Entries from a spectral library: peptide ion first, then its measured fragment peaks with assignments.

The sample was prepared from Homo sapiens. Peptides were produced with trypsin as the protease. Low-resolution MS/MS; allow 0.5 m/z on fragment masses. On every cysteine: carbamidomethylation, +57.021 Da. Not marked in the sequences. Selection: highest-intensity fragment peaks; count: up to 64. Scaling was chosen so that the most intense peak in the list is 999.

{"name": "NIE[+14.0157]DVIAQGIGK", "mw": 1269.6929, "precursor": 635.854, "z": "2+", "peak_list": [[1124.59, 138, "b11"], [1068.27, 171, "b10 M+1"], [1067.39, 999, "b10"], [1049.67, 46, "b10-H2O"], [1044.50, 88, "y10 M+1"], [1043.52, 779, "y10"], [1040.78, 51], [1026.54, 62, "y10-NH3"], [1007.48, 26], [968.05, 27], [954.28, 75, "b9"], [938.66, 27], [937.42, 43, "b9-NH3"], [901.65, 25, "y9 M+1"], [900.49, 135, "y9"], [898.42, 34, "b8 M+1"], [897.26, 363, "b8"], [869.17, 35], [840.12, 27], [832.85, 24], [808.90, 27], [786.58, 64], [785.46, 80, "y8"], [769.46, 97, "b7"], [753.38, 44, "b7-NH3 M+1"], [752.35, 129, "b7-NH3"], [749.52, 27], [734.43, 29], [698.60, 184], [695.86, 33], [686.33, 376, "y7"], [681.62, 87], [677.79, 44], [665.78, 48], [626.90, 393, "precursor-H2O++"], [618.28, 218], [617.27, 118], [605.38, 99], [604.73, 117], [585.01, 234, "b5"], [573.45, 370, "y6"], [572.84, 84], [567.31, 73, "b5-H2O"], [550.41, 85], [522.31, 72, "y10++"], [518.33, 61], [502.35, 212, "y5"], [486.02, 44, "b4"], [484.40, 53, "y5-H2O"], [469.41, 57], [391.55, 27], [377.77, 46], [374.34, 284, "y4"], [372.30, 35], [371.31, 81, "b3"], [354.18, 43, "b3-NH3"], [310.09, 27], [275.07, 32], [228.12, 92, "b2"], [214.07, 26], [204.08, 182, "y2"], [200.25, 43, "a2"], [187.04, 44], [185.86, 65]]}
Conf.: probable